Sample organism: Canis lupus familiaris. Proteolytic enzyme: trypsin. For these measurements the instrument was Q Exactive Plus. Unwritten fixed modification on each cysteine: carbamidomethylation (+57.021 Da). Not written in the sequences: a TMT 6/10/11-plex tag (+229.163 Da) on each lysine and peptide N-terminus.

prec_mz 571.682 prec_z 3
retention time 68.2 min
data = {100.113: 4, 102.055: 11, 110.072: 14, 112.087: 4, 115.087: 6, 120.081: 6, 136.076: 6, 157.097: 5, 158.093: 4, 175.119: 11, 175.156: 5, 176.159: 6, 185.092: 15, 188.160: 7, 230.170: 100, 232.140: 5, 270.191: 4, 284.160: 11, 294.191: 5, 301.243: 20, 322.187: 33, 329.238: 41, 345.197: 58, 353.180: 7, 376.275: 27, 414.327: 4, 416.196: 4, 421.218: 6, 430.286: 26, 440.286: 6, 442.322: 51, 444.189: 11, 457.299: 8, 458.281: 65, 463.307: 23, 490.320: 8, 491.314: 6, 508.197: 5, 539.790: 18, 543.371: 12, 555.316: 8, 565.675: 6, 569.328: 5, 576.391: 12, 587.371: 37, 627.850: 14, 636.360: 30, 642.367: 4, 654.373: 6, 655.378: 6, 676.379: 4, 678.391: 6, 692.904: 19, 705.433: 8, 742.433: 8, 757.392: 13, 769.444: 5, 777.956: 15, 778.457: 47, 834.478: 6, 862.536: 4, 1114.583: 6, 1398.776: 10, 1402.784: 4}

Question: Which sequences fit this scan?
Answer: VLPPSREELSK
Match probability: 99%

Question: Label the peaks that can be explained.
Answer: 376.275 y1 | 463.307 y2 | 576.391 y3 | 705.433 y4 | 834.478 y5 | 636.360 y9^2+ | 692.904 y10^2+ | 329.238 b1 | 442.322 b2 | 440.286 b6^2+ | 569.328 b8^2+ | 627.850 y9-NH3^2+ | 862.536 b6-NH3 | 301.243 a1 | 414.327 a2 | 565.675 parent-H2O^3+ | 102.055 imm E | 112.087 imm R-NH3 | 230.170 tag ion